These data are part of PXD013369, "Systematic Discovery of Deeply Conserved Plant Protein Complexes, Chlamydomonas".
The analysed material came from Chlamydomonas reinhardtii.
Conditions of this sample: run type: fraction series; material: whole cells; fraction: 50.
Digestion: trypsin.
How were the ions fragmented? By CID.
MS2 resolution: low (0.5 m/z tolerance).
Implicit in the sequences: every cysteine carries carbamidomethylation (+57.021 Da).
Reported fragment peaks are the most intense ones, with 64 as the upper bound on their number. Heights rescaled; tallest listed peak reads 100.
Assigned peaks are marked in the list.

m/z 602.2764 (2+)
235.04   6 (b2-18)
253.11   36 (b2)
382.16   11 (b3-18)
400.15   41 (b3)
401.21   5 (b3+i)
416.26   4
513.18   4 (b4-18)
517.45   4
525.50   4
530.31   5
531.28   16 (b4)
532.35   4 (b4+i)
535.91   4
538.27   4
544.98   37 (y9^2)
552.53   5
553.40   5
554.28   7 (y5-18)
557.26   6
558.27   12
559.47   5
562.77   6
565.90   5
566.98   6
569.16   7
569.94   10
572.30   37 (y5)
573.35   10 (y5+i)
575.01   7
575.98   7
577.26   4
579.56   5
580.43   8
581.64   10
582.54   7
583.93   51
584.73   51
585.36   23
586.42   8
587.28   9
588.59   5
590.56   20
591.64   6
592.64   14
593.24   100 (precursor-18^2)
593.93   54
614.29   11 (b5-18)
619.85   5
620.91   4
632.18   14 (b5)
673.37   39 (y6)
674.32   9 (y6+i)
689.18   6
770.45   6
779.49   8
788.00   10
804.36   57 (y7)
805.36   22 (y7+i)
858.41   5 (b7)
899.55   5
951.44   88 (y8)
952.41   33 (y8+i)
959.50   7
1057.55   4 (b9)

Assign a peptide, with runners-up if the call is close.
DHFMTPEQAK (very strong, 99%)

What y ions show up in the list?
y5, y6, y7, y8 and y9.

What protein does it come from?
ATP-dependent Clp protease proteolytic subunit (CHLRE_06g299650v5, A8INX1), residues 229 to 238.

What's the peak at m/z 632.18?
Assignment for m/z 632.18: b5, i.e. the first 5 residues (DHFMT), charge 1+.

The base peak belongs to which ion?
m/z 593.24 is due to precursor-18^2, that is, the whole peptide after loss of water.